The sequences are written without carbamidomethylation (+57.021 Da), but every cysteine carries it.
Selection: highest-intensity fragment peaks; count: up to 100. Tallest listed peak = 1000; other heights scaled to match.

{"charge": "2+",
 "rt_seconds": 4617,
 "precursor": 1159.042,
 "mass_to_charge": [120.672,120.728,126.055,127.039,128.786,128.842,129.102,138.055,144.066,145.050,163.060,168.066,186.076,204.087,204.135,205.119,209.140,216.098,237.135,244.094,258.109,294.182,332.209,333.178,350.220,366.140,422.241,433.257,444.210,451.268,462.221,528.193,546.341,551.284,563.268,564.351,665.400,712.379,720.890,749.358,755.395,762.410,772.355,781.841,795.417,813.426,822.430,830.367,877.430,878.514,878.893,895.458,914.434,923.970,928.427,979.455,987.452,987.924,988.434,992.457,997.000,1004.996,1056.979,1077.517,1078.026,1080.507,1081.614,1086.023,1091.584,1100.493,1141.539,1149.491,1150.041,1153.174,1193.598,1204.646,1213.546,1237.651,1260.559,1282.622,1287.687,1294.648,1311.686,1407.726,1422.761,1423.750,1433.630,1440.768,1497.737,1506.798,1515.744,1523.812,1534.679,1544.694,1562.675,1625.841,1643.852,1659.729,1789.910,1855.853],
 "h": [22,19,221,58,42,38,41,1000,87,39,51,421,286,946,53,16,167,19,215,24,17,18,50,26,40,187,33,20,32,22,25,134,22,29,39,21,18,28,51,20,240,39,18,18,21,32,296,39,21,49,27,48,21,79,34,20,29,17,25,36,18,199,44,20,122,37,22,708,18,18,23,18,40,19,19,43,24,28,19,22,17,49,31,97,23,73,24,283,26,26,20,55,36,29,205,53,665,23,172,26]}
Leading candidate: unassigned
Observed mass: 2316.069 Da

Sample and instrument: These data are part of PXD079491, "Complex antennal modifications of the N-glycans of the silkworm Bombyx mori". Biological source: Bombyx mori. Sample details: extract: HILIC glycopeptide enrichment, trypsin in-solution digest. The protease used was trypsin. The peptide ions were fragmented by HCD; the mass spectrometer was Q Exactive HF.